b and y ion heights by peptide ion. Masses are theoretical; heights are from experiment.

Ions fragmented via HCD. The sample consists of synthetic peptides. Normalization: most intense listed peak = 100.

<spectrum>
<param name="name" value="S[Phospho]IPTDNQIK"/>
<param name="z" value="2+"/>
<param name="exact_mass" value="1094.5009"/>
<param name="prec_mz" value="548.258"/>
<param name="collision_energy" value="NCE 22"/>
<productMz>147.113 281.090 408.217 617.325 718.373 815.426</productMz>
<y>1.0 5.0 100.0 1.0 2.0 30.0</y>
<ion>"y1" "b2" "y7^2" "y5" "y6" "y7"</ion>
</spectrum>

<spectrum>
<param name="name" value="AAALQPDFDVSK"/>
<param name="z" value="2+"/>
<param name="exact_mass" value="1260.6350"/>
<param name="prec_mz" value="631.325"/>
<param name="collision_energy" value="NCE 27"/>
<productMz>143.081 147.113 214.119 234.145 327.203 333.213 404.198 448.240 455.261 468.227 595.309 710.336 807.388 935.447 1048.531 1119.568</productMz>
<y>9.0 2.0 34.0 4.0 16.0 3.0 1.0 2.0 9.0 1.0 7.0 2.0 100.0 13.0 7.0 4.0</y>
<ion>"b2" "y1" "b3" "y2" "b4" "y3" "y7^2" "y4" "b5" "y8^2" "y5" "y6" "y7" "y8" "y9" "y10"</ion>
</spectrum>

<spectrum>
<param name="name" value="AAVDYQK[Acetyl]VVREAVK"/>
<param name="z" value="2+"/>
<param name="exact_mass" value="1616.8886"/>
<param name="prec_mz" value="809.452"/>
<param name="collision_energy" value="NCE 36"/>
<productMz>143.081 147.113 242.150 246.181 317.218 357.177 446.261 485.806 508.774 520.240 549.835 586.825 602.362 631.367 648.299 651.346 688.880 701.430 738.414 800.499 818.404 970.604 1016.541 1098.663 1261.726 1301.685 1372.722 1376.753 1471.790 1475.822</productMz>
<y>58.0 49.0 25.0 23.0 14.0 41.0 11.0 3.0 3.0 10.0 8.0 4.0 45.0 15.0 4.0 2.0 14.0 43.0 8.0 66.0 13.0 100.0 14.0 66.0 55.0 17.0 16.0 72.0 9.0 8.0</y>
<ion>"b2" "y1" "b3" "y2" "y3" "b4" "y4" "y8^2" "b9^2" "b5" "y9^2" "b10^2" "y5" "y10^2" "b6" "b11^2" "y11^2" "y6" "y12^2" "y7" "b7" "y8" "b9" "y9" "y10" "b11" "b12" "y11" "b13" "y12"</ion>
</spectrum>

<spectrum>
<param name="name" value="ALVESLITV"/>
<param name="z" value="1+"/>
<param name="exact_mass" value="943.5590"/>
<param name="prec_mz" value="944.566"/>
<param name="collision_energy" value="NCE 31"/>
<productMz>185.128 219.134 284.197 413.239 500.271 613.356 726.440</productMz>
<y>59.0 16.7 71.8 52.6 93.6 100.0 17.9</y>
<ion>"b2" "y2" "b3" "b4" "b5" "b6" "b7"</ion>
</spectrum>

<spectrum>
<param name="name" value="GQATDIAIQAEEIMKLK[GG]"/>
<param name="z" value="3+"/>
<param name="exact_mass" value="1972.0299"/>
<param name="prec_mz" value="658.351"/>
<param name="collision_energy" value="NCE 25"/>
<productMz>131.081 186.087 257.124 261.156 358.172 373.733 374.240 473.199 502.335 502.776 586.283 602.324 633.375 657.320 658.866 694.384 746.459 750.926 770.404 808.440 858.964 875.502 894.482 898.463 969.500 1004.544 1075.582 1098.543 1203.640 1227.585 1316.724 1387.761</productMz>
<y>2.0 96.0 27.0 43.0 10.0 5.0 33.0 3.0 40.0 2.0 11.0 25.0 65.0 17.0 100.0 8.0 36.0 5.0 14.0 10.0 24.0 38.0 54.0 6.0 5.0 26.0 30.0 3.0 17.0 5.0 6.0 5.0</y>
<ion>"y1^2" "b2" "b3" "y1" "b4" "y5^2" "y2" "b5" "y3" "y7^2" "b6" "y9^2" "y4" "b7" "y10^2" "y11^2" "y5" "y12^2" "b8" "y13^2" "y14^2" "y6" "y15^2" "b9" "b10" "y7" "y8" "b11" "y9" "b12" "y10" "y11"</ion>
</spectrum>

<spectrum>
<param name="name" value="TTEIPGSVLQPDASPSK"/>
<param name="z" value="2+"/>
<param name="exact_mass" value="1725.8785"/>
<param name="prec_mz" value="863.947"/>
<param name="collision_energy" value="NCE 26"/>
<productMz>203.103 331.198 332.145 418.230 445.229 489.267 542.282 641.836 686.336 698.378 701.346 785.404 829.405 898.488 942.489 1026.547 1041.557 1128.589 1185.611 1282.664 1395.748 1396.695</productMz>
<y>7.0 4.0 56.0 4.0 25.0 2.0 1.0 68.0 2.0 8.0 22.0 4.0 6.0 2.0 11.0 4.0 4.0 3.0 5.0 100.0 1.0 1.0</y>
<ion>"b2" "y3" "b3" "y4" "b4" "y5" "b5" "y13^2" "b7" "y14^2" "y7" "b8" "y8" "b9" "y9" "b10" "y10" "y11" "y12" "y13" "y14" "b14"</ion>
</spectrum>

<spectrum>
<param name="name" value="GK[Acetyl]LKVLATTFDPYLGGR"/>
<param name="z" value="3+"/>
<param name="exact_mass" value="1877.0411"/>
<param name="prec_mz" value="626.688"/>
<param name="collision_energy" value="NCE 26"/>
<productMz>228.134 289.162 331.685 341.218 376.755 389.198 402.246 427.279 477.803 565.309 568.382 608.850 657.377 662.362 681.466 752.503 777.389 825.964 853.551 924.457 954.598 1025.505 1101.667 1126.553 1216.694</productMz>
<y>8.0 11.0 39.0 4.0 2.0 7.0 11.0 2.0 1.0 11.0 5.0 3.0 1.0 100.0 10.0 16.0 33.0 1.0 12.0 17.0 9.0 5.0 2.0 2.0 9.0</y>
<ion>"b2" "y3" "y6^2" "b3" "b7^2" "y7^2" "y4" "b8^2" "b9^2" "y5" "b5" "b11^2" "b12^2" "y6" "b6" "b7" "y7" "y15^2" "b8" "y8" "b9" "y9" "b10" "y10" "b11"</ion>
</spectrum>

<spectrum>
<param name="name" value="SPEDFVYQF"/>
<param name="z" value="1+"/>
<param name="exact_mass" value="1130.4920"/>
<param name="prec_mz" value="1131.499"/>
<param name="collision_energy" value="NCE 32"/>
<productMz>166.086 185.092 294.145 314.135 429.162 457.208 576.230 675.298 838.362 966.420</productMz>
<y>3.0 18.0 7.0 23.0 100.0 4.0 88.0 42.0 5.0 1.0</y>
<ion>"y1" "b2" "y2" "b3" "b4" "y3" "b5" "b6" "b7" "b8"</ion>
</spectrum>

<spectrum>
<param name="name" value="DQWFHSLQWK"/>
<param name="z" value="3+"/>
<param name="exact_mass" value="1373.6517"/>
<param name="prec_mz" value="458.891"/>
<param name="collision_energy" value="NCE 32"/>
<productMz>147.113 244.093 333.192 399.716 461.251 473.251 566.290 574.335 661.367 798.426 945.494</productMz>
<y>100.0 28.6 35.7 57.1 14.3 42.8 14.3 14.3 42.8 21.4 7.1</y>
<ion>"y1" "b2" "y2" "y6^2" "y3" "y7^2" "y8^2" "y4" "y5" "y6" "y7"</ion>
</spectrum>

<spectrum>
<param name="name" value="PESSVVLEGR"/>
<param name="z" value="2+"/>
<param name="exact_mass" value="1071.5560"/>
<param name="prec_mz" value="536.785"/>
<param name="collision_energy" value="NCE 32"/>
<productMz>175.119 227.103 232.140 314.135 361.183 401.167 474.267 500.235 573.336 672.404 759.436 846.468 975.511</productMz>
<y>7.0 41.0 15.0 14.0 7.0 5.0 17.0 4.0 37.0 15.0 23.0 100.0 43.0</y>
<ion>"y1" "b2" "y2" "b3" "y3" "b4" "y4" "b5" "y5" "y6" "y7" "y8" "y9"</ion>
</spectrum>

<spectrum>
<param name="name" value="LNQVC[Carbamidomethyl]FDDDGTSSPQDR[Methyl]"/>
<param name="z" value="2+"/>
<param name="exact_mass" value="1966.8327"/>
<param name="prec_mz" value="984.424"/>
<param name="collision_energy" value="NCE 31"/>
<productMz>189.135 228.134 304.162 356.193 432.220 455.261 529.273 615.292 616.305 703.337 757.297 762.360 804.385 861.406 870.860 927.882 976.433 1091.460 1107.441 1206.487 1353.555 1513.586 1612.654</productMz>
<y>27.0 35.0 5.0 100.0 3.0 25.0 61.0 5.0 29.0 30.0 2.0 1.0 12.0 59.0 2.0 1.0 37.0 37.0 1.0 54.0 52.0 90.0 24.0</y>
<ion>"y1" "b2" "y2" "b3" "y3" "b4" "y4" "b5" "y5" "y6" "y13^2" "b6" "y7" "y8" "y15^2" "y16^2" "y9" "y10" "b9" "y11" "y12" "y13" "y14"</ion>
</spectrum>